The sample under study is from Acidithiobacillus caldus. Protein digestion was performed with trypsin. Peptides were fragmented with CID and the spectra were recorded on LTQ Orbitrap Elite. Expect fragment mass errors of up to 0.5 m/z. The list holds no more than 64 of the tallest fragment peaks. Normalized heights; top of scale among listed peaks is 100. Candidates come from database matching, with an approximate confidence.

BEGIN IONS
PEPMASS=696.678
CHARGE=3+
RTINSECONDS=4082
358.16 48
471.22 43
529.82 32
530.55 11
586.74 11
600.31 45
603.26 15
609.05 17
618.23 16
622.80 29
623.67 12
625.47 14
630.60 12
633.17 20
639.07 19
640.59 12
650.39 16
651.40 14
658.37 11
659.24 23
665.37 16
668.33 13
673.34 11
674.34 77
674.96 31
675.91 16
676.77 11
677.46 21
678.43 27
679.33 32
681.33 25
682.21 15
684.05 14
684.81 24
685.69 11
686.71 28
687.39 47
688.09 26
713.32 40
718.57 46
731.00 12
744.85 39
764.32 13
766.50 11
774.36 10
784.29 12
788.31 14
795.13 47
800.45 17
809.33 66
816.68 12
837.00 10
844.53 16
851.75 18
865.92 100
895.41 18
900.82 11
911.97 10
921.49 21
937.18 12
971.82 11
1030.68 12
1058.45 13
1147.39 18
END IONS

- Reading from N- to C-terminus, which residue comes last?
  K (lysine).

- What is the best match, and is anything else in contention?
  IHGLEDVMYGEMLELPGGK
Confidence: 0.99

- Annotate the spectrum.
  358.16 = y4, 471.22 = y5, 529.82 = b9++, 600.31 = y6, 622.80 = b11++, 665.37 = b6, 679.33 = b12-H2O++, 713.32 = y7, 744.85 = b13++, 764.32 = b7, 800.45 = b14-H2O++, 809.33 = b14++, 844.53 = y8, 865.92 = b15++, 895.41 = b8, 1058.45 = b9

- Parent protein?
  ATP synthase subunit alpha (atpA, A0A1E7YX58), residues 42 to 60.

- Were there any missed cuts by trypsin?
  No site was missed.

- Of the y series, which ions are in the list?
  y4, y5, y6, y7 and y8.